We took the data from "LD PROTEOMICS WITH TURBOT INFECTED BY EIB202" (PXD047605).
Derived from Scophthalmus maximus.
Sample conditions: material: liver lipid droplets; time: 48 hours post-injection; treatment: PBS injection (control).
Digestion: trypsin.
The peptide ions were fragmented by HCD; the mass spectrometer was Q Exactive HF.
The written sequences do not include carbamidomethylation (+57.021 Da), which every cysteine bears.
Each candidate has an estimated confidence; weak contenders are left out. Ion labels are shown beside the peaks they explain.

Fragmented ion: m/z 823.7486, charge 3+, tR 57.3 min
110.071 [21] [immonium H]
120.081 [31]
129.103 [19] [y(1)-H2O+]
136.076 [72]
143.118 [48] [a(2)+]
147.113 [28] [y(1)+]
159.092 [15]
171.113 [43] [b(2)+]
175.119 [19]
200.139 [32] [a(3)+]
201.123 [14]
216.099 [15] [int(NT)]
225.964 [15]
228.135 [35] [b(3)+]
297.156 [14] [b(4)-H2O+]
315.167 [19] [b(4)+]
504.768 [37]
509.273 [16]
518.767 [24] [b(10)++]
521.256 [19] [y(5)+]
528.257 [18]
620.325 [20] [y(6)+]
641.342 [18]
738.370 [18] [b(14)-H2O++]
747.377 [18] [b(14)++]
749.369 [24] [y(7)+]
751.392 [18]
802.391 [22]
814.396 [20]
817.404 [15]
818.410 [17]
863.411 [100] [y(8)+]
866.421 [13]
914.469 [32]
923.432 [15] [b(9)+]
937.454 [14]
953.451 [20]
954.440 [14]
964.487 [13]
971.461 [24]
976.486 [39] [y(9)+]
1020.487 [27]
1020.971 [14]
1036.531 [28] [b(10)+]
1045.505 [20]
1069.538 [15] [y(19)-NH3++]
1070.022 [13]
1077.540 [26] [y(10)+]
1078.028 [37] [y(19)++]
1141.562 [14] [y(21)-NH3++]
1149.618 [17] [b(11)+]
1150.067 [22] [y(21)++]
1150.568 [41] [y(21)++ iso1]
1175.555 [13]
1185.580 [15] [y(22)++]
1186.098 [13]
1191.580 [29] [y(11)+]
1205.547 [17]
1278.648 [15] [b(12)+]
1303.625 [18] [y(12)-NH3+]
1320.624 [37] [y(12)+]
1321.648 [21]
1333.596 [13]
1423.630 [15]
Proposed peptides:
1. VAGSPLM(+15.99)HNLIENTLNEVDSATK	0.99
Elemental formula: C104H173N29O38S
Precursor error: +0.9 ppm
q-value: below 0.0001
From protein: Transferrin receptor protein 1 (C8B, A0A2U9BKI9)
Measured neutral mass: 2468.224 Da
Residues the ladder does not order: P5-N9, D19-T22
Another precursor seems to contribute: HGSFVLNESYGACMYLESQFK [z=3] - y(4)+ 509.273 | b(5)+ 528.257 | b(6)+ 641.342 | b(9)+ 971.461 | y(8)+ 1045.505 | y(11)+ 1333.596